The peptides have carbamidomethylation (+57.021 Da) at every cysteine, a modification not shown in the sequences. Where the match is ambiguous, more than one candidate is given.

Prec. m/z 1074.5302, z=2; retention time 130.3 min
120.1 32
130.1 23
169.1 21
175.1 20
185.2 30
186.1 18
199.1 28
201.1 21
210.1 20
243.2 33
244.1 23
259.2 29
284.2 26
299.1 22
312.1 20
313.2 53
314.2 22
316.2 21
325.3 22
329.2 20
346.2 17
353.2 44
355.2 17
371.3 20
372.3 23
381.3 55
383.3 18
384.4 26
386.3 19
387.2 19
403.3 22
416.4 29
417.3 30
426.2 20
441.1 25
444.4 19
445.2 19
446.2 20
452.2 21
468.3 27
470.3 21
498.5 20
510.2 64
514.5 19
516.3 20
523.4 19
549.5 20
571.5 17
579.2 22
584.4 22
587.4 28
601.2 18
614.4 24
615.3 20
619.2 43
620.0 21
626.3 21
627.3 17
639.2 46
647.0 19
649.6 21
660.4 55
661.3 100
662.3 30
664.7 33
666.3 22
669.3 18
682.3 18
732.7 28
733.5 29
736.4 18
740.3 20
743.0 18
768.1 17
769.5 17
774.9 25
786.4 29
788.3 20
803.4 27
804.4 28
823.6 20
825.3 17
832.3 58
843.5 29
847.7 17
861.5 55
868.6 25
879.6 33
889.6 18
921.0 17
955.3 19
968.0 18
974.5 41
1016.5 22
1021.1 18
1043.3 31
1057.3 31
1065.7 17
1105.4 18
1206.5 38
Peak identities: b5 = 510.2; b4 = 381.3; y9 = 861.5; b6 = 639.2; a4 = 353.2; y10 = 974.5; y12 = 1206.5; imm. F = 120.1; b10 = 1043.3; b7 = 786.4; b8 or y9-H2O = 843.5; y7 = 733.5; y8 = 804.4; y1-NH3 = 130.1; b2 = 169.1; y4 = 446.2; y11 = 1105.4; b8-H2O = 825.3; prec-H2O++ = 1065.7; b7-NH3 = 769.5
Proposed peptides:
1. [-17.0265]-QGVLEEFGVTMIGATADAIDK: 99%
PTMs: cyclisation to pyroglutamate on the N-terminus | Chemical formula: C94H150N22O33S | Theoretical neutral mass: 2147.0456 Da | Error: +0.1 ppm | Intensity explained: 25% | Bonds covered: 12 of 20 | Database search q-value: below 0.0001 | Order taken from the database: Q1-G2, V3-L4, G8-V9, T15-D17, A18-K21

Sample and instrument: Experimental condition: organism: Salmonella enterica serovar Typhimurium; material: cells; medium: M9CA medium with glucose. Cleavage enzyme: trypsin. The peptides were measured on Orbitrap Fusion Lumos. Fragment masses are of low resolution, good to about 0.5 m/z.